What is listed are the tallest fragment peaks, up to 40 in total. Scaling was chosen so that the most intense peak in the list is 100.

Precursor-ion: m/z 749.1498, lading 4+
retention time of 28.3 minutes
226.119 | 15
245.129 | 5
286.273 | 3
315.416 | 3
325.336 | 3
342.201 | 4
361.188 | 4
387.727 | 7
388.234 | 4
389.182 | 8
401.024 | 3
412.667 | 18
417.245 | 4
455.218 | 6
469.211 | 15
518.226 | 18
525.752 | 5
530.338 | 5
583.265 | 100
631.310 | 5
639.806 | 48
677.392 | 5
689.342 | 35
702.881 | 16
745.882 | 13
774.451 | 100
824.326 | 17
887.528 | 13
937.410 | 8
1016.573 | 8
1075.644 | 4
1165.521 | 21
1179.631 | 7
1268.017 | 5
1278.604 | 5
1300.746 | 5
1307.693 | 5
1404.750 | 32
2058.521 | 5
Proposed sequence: RH[Carbamidomethyl]GGDEDLLDIVLVPGAYELPFILER
Match confidence: 0.25
Close rivals: [Carbamidomethyl]-RHGGDEDLLDIVLVPGAYELPFILER (0.20); RHGGDE[Carbamidomethyl]DLLDIVLVPGAYELPFILER (0.05); [Carbamidomethyl]-RHGGDEDLLDLVLVPGAYELPFILER (0.05); anything else (0.45)
Interpreted peaks (top candidate): y3 (417.245), y5 (677.392), y6 (774.451), y6 2+ (387.727), y7 (887.528), y8 (1016.573), y9 (1179.631), y11 (1307.693), y12 (1404.750), y12 2+ (702.881), b7 (824.326), b7 2+ (412.667), b8 (937.410), b8 2+ (469.211), b9 2+ (525.752), b10 (1165.521), b10 2+ (583.265), b10 3+ (389.182), b11 (1278.604), b11 2+ (639.806), b12 2+ (689.342), b13 2+ (745.882), internal PGA (226.119), internal PF (245.129), internal DLL (342.201), internal PGAYE (518.226), internal PGAYEL (631.310), y6 2+ 13C (388.234)

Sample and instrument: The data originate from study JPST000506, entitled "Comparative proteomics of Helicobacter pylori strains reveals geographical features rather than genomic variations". Recorded for this sample: organism: Helicobacter pylori. The digestion used trypsin.